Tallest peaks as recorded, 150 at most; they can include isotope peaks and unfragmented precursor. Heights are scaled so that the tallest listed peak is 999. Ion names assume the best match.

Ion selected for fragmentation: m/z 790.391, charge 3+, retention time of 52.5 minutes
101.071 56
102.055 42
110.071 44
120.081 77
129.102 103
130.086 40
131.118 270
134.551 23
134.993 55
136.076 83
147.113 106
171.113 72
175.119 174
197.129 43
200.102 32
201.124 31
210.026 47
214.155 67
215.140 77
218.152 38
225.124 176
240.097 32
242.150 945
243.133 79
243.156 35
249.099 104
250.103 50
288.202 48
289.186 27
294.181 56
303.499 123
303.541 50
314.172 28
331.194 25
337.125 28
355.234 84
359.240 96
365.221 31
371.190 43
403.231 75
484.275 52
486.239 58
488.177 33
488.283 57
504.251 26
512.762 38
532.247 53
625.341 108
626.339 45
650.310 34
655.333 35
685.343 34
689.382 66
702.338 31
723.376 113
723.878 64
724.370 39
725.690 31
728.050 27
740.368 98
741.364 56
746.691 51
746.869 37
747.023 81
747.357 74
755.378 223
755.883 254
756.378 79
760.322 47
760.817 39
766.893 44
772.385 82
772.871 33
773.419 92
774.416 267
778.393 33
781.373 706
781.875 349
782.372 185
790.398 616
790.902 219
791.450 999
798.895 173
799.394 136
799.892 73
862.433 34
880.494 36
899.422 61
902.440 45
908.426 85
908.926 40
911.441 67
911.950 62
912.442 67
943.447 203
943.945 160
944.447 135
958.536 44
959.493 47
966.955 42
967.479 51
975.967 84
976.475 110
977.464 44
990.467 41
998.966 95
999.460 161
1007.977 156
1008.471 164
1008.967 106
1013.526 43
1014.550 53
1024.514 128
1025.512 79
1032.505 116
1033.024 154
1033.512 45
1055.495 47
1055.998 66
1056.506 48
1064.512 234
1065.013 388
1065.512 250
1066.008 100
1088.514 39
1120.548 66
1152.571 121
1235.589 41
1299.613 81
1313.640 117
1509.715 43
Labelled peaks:
* 101.07 = immonium Q
* 102.06 = immonium E
* 110.07 = immonium H
* 175.12 = y1
* 214.16 = a2
* 225.12 = b2-NH3
* 242.15 = b2
* 288.20 = y2
* 314.17 = int. LEA
* 355.23 = b3
* 359.24 = y3
* 371.19 = int. QLE
* 484.28 = b4
* 486.24 = int. PLM(ox)Q
* 488.28 = y4
* 504.25 = y9-NH3(2+)
* 512.76 = y9(2+)
* 625.34 = y5
* 626.34 = y5+i
* 650.31 = y11(2+)
* 723.38 = y13-CH4SO(2+)
* 723.88 = y13-CH4SO(2+)+i
* 740.37 = y6
* 746.87 = y13-NH3(2+)
* 755.38 = y13(2+)
* 755.88 = y13(2+)+i
* 766.89 = y14-CH4SO(2+)
* 798.90 = y14(2+)
* 799.39 = y14(2+)+i
* 799.89 = y14(2+)+2i
* 899.42 = y15-NH3(2+)
* 911.44 = y16-CH4SO(2+)
* 911.95 = y16-CH4SO(2+)+i
* 943.45 = y16(2+)
* 943.95 = y16(2+)+i
* 944.45 = y16(2+)+2i
* 975.97 = y17-CH4SO(2+)
* 976.48 = y17-CH4SO(2+)+i
* 998.97 = y17-H2O(2+)
* 999.46 = y17-NH3(2+)
* 1007.98 = y17(2+)
* 1008.47 = y17(2+)+i
* 1008.97 = y17(2+)+2i
* 1024.51 = y9
* 1025.51 = y9+i
* 1032.51 = y18-CH4SO(2+)
* 1055.50 = y18-H2O(2+)
* 1056.00 = y18-H2O(2+)+i
* 1056.51 = y18-H2O(2+)+2i
* 1064.51 = y18(2+)
* 1065.01 = y18(2+)+i
* 1065.51 = y18(2+)+2i
* 1066.01 = y18(2+)+3i
* 1152.57 = y10
* 1299.61 = y11
Peptide call: IQLEAW(diox)SPLM(ox)QGNLDHEALR (fairly confident)
Calculated mass: 2368.1481 Da; Intensity explained: 48%; Bonds covered: 14 of 19; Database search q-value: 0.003; Measured neutral mass: 2368.151 Da; Order not fixed by the main ion series: I1-Q2, A5-W6, P8-L9, G12-L14

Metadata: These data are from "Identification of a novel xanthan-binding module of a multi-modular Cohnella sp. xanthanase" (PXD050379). Source organism: Cohnella sp. The proteins were cleaved with trypsin. Fragmentation was carried out by HCD, with Q Exactive HF as the instrument.